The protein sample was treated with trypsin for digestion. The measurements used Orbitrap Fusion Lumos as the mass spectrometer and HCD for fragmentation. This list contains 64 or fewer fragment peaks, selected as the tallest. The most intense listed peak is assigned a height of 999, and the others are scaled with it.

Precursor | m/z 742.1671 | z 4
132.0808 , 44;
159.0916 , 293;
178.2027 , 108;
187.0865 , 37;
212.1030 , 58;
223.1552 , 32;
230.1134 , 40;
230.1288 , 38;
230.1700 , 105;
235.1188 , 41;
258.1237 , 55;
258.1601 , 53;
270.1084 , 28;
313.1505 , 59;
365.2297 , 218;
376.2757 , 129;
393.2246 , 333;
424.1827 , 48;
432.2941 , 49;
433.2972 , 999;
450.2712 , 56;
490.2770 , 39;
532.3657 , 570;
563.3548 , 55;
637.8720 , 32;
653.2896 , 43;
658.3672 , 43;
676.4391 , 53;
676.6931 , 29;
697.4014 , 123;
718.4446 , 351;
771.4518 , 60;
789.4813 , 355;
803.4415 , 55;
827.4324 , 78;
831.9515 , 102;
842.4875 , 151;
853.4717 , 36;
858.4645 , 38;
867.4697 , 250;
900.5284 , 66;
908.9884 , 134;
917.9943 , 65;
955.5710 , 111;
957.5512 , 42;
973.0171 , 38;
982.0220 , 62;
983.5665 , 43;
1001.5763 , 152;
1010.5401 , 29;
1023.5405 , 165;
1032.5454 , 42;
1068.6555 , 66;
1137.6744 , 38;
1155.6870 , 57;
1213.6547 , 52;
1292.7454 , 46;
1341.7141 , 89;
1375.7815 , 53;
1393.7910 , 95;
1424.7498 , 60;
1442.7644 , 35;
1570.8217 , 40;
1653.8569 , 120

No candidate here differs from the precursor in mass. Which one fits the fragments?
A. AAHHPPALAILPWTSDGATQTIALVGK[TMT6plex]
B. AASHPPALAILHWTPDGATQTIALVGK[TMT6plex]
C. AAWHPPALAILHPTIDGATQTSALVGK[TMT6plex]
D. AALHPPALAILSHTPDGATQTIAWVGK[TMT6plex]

Pick D, AALHPPALAILSHTPDGATQTIAWVGK[TMT6plex]. Match counts for b and y ions: 5 for A, 4 for B, 4 for C and 22 for D.

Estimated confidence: confident, 99%
Peak labels:
  159.0916 immonium W
  212.1030 internal-TQ-H2O
  230.1134 internal-TQ
  230.1288 internal-AW-CO
  230.1700 whole tag
  235.1188 internal-HP
  258.1237 internal-AW
  270.1084 internal-PDG
  365.2297 a4+
  376.2757 y1+
  393.2246 b4+
  433.2972 y2+
  450.2712 internal-PPALA
  490.2770 b5+
  532.3657 y3+
  563.3548 internal-PPALAI
  637.8720 b13-H2O++
  658.3672 b7+
  697.4014 b14++
  718.4446 y4+
  771.4518 b8+
  789.4813 y5+
  803.4415 b16++
  831.9515 b17++
  842.4875 b9+
  867.4697 b18++
  908.9884 b19-H2O++
  917.9943 b19++
  955.5710 b10+
  973.0171 b20-H2O++
  982.0220 b20++
  1023.5405 b21-H2O++
  1032.5454 b21++
  1068.6555 b11+
  1137.6744 b12-H2O+
  1155.6870 b12+
  1292.7454 b13+
  1375.7815 b14-H2O+
  1393.7910 b14+